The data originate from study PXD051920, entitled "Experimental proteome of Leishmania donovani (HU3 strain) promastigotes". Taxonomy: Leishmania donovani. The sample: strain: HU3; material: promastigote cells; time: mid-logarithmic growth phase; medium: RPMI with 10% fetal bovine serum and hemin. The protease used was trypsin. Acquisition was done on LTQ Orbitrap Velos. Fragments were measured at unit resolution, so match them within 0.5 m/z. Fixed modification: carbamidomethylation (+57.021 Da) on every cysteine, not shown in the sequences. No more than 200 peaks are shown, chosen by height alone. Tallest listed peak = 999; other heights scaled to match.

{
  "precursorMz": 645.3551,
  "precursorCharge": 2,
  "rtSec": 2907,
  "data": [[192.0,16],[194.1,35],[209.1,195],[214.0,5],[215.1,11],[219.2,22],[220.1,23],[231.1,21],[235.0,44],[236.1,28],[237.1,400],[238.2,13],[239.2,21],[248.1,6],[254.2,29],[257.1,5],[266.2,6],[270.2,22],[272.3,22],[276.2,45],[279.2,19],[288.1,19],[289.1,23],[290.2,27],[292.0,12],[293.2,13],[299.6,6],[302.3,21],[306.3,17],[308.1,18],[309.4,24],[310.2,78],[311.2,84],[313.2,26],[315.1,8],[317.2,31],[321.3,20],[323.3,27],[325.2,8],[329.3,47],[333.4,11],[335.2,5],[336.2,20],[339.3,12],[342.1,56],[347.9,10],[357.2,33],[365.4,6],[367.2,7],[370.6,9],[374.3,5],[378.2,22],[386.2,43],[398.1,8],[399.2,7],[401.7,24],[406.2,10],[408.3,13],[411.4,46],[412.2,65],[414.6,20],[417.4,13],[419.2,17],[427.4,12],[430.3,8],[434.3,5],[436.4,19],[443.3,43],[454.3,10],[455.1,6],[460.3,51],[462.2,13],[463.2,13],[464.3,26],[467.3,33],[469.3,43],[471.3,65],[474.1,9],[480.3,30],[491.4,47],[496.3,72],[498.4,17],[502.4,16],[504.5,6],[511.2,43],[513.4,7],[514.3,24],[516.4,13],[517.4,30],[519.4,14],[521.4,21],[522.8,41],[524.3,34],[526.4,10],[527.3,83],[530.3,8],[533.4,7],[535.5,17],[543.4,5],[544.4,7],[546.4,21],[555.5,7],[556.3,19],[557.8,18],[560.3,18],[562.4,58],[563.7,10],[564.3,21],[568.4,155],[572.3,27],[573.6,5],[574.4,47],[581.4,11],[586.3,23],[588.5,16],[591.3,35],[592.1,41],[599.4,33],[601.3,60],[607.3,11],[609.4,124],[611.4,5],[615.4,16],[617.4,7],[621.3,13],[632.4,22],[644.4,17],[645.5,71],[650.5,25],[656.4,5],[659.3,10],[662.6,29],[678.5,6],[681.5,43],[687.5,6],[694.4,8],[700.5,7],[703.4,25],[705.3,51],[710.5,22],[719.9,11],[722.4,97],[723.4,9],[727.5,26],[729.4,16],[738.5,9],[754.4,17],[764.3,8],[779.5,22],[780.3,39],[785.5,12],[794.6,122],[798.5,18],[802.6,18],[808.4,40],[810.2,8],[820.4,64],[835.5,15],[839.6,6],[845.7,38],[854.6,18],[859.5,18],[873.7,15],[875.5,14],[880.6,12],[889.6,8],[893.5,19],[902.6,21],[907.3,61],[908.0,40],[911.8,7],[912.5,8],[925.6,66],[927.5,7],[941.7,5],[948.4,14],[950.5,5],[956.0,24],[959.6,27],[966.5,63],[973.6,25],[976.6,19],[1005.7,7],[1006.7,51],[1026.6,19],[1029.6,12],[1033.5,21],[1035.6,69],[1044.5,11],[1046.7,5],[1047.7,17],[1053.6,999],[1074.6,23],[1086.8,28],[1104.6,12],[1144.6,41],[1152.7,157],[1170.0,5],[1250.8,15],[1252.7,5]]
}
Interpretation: HVSGDLLGGHAVK
How sure: 0.99
Also possible: -
Mods: none
Formula: C56H92N18O17
Monoisotopic mass: 1288.6888 Da
Matched intensity: 41%
Bond coverage: 8 of 12
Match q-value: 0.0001
Order not shown by the fragments: G4-D5, G9-H10, A11-K13
Ions assigned: 209.1 a(2) | 219.2 b(2)-H2O | 237.1 b(2) | 496.3 b(5) | 527.3 y(11)^2 | 568.4 y(6) | 591.3 b(6)-H2O | 609.4 b(6) | 681.5 y(7) | 722.4 b(7) | 723.4 b(7)+i | 779.5 b(8) | 794.6 y(8) | 966.5 y(10) | 973.6 b(10) | 1035.6 y(11)-H2O | 1053.6 y(11) | 1152.7 y(12)